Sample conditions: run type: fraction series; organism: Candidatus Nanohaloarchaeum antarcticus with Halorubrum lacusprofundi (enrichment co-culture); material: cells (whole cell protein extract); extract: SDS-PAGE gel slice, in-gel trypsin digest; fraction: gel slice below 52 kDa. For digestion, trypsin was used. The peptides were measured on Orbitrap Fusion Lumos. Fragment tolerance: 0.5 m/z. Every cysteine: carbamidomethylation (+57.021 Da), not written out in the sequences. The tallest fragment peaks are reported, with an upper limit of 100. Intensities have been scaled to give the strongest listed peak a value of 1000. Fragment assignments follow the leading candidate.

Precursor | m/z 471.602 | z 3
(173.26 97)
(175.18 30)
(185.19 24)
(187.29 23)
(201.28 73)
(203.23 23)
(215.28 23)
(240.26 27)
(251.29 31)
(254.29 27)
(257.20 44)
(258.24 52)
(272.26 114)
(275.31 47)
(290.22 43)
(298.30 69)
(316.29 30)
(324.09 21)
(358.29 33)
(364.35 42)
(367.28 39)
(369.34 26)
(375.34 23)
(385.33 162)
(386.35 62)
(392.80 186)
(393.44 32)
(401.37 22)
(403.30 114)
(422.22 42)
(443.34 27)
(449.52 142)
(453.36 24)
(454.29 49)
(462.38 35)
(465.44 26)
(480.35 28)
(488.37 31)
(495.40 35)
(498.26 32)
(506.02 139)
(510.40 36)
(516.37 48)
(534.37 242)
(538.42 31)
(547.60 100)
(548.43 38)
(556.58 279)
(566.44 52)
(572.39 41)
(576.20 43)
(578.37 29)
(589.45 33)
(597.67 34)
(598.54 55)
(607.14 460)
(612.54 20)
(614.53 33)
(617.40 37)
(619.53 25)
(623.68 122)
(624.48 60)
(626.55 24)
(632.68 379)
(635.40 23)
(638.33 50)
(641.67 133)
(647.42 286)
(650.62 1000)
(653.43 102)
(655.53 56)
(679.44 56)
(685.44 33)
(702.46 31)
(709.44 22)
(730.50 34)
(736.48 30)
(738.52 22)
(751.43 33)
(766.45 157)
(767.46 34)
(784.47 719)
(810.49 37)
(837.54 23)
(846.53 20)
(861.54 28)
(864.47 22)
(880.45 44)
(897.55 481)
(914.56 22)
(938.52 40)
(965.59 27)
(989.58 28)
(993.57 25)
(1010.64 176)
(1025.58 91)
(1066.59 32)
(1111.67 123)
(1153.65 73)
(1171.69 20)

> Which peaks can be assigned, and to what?
275.31 y2 +QK; 534.37 y4 +MQ; 647.42 y5 +I; 784.47 y6 +H; 392.80 y6 2+; 897.55 y7 +L; 449.52 y7 2+; 1111.67 y9 +TL; 556.58 y9 2+; 607.14 y10 2+ +T; 650.62 y11 2+ +S; 201.28 b2 +IS; 766.45 b7; 257.20 y2-H2O; 258.24 y2-NH3; 547.60 y9-H2O 2+; 173.26 a2; 385.33 y3-H2O or b4-H2O; 403.30 y3 or b4; 506.02 y8 2+ or b9 2+; 1010.64 y8 or b9

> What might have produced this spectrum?
ISTTLLHIMQQK [0.99]